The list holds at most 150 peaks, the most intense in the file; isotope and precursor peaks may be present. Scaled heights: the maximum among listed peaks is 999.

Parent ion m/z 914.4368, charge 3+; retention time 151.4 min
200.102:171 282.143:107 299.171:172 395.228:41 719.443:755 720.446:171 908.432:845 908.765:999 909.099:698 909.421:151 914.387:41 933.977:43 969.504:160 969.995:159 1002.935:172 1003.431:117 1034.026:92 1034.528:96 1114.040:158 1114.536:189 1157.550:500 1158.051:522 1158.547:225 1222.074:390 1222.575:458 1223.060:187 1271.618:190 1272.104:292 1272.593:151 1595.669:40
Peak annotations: y3 (395.228), y6 (719.443), y16 2+ (933.977), y17 2+ (969.504), y18 2+ (1034.026), y19 2+ (1114.040), y20 2+ (1157.550), y21 2+ (1222.074), y22 2+ (1271.618), b2 (200.102), b3 (299.171), b3-NH3 (282.143), b18-H2O 2+ (1002.935), precursor-H2O 3+ (908.432), y6 13C (720.446), precursor-H2O 3+ 13C (908.765), precursor-H2O 3+ 13C2 (909.099), b18-H2O 2+ 13C (1003.431), y18 2+ 13C (1034.528), y19 2+ 13C (1114.536), y20 2+ 13C (1158.051), y20 2+ 13C2 (1158.547), y21 2+ 13C (1222.575)
Rank 1: QAVESC(+57.02)EAFLEAERASEDPKVFTK
Est. probability: 90%
Modifications: carbamidomethylation on C6
Elemental formula: C118H185N31O42S
Monoisotopic mass: 2740.3014 Da
Error: -4.7 ppm
Intensity explained: 88%
Backbone bonds with an ion: 9 of 23
Protein's organism: Pseudomonas putida
Precursor neutral mass: 2740.289 Da

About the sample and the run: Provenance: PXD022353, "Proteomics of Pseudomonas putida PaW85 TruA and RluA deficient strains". organism=Pseudomonas putida KT2440. Conditions of this sample: strain: PaW85 (KT2440 isogenic); material: whole cells; genotype: rluA deletion; medium: M9 glucose + casamino acids; time: mid-log phase. The protease here was trypsin. Recorded on LTQ Orbitrap XL.